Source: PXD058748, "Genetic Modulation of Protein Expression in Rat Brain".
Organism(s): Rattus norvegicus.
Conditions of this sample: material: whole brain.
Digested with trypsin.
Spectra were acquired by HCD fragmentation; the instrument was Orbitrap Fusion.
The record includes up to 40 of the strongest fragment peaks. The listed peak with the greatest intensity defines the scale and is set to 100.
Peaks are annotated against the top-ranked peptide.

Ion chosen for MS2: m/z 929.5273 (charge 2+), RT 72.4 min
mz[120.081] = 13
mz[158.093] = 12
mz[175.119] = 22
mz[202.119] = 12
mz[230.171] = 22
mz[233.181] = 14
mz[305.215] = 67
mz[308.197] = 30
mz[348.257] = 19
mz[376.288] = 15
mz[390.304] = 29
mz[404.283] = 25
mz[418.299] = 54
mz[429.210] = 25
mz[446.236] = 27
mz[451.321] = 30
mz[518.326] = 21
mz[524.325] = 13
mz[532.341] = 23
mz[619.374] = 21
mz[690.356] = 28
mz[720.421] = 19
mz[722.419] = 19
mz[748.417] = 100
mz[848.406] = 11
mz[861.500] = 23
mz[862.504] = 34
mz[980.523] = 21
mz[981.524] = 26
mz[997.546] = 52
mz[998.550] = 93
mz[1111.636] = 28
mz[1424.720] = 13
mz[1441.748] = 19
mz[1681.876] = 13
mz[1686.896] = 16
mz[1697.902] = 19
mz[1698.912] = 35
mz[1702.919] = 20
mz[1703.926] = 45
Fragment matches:
y1	175.12
y4	446.24
y6	690.36
y9	997.55
b1	418.30
b2	532.34
b3	619.37
b4	748.42
b5	861.50
y1-NH3	158.09
y4-NH3	429.21
y9-NH3	980.52
a1	390.30
a4	720.42
internal IPP	308.20
imm. F	120.08
whole tag	305.22
y9-NH3 iso1	981.52
Peptide call: (tmtpro)-INSEIPPLPFPSSR
Certainty: 99%
Chemical formula: C79[13C]7H137N19[15N]2O24
Matched intensity: 53%
Backbone bonds with an ion: 8 of 13
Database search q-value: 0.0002
Precursor neutral mass: 1857.040 Da